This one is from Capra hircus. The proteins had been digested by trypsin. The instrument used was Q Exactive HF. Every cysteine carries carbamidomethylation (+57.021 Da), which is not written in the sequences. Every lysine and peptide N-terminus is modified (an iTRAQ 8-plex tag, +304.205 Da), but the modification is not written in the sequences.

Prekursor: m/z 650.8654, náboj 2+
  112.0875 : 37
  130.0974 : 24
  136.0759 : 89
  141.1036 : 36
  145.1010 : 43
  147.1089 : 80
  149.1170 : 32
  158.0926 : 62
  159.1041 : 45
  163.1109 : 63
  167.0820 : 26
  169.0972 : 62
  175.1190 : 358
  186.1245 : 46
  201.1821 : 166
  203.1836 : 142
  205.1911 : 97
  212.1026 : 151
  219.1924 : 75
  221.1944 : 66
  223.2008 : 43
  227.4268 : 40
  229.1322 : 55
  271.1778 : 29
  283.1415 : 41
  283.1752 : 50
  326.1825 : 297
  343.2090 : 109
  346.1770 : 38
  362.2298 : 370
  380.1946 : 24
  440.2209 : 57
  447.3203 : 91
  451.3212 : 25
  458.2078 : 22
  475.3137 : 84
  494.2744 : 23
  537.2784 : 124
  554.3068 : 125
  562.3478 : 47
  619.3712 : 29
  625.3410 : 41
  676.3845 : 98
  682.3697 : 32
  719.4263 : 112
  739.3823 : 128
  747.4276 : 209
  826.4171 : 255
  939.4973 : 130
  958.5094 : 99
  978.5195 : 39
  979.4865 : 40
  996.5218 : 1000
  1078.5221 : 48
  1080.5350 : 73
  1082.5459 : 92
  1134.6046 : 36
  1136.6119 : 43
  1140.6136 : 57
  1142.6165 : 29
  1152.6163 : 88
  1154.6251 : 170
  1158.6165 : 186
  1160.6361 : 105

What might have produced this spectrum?
GLSGGAPNPAR, 0.99

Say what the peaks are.
y1: 175.12
y3: 343.21
y5: 554.31
y6: 625.34
y7: 682.37
y8: 739.38
y9: 826.42
y10: 939.50
b1: 362.23
b2: 475.31
b3: 562.35
b4: 619.37
b5: 676.38
b6: 747.43
b8: 958.51
y1-NH3: 158.09
y2-NH3: 229.13
y3-NH3: 326.18
y4-NH3: 440.22
y5-NH3: 537.28
a2: 447.32
AP-CO internal: 141.10
AP internal: 169.10
PN internal: 212.10
APN internal: 283.14
APNP internal: 380.19
immonium R-NH3: 112.09